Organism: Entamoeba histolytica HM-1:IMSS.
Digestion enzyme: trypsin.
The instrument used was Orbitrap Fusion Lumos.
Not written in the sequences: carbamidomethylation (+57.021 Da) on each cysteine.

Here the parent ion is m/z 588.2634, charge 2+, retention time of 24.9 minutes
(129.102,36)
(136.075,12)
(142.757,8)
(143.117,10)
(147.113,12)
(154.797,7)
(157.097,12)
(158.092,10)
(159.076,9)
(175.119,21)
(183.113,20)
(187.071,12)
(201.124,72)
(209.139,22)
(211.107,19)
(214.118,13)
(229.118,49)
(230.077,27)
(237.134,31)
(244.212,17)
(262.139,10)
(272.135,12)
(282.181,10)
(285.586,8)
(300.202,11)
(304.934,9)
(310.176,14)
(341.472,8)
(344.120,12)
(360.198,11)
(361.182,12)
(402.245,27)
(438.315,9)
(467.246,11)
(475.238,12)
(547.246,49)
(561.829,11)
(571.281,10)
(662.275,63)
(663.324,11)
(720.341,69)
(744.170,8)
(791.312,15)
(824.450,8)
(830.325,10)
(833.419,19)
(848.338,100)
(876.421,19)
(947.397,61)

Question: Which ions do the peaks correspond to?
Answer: 175.119 y1 +R, 361.182 y3 +GE, 547.246 y5 +GE, 662.275 y6 +N[+0.9840], 791.312 y7 +E, 848.338 y8 +G, 947.397 y9 +V, 229.118 b2 +EV, 158.092 y1-NH3, 830.325 y8-H2O, 211.107 b2-H2O, 310.176 b3-H2O, 201.124 a2, 129.102 internal-VG-CO, 157.097 internal-VG, 159.076 internal-GE-CO, 187.071 internal-GE

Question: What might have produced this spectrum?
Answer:
#1 EVVGEN[+0.9840]GEGER | 0.99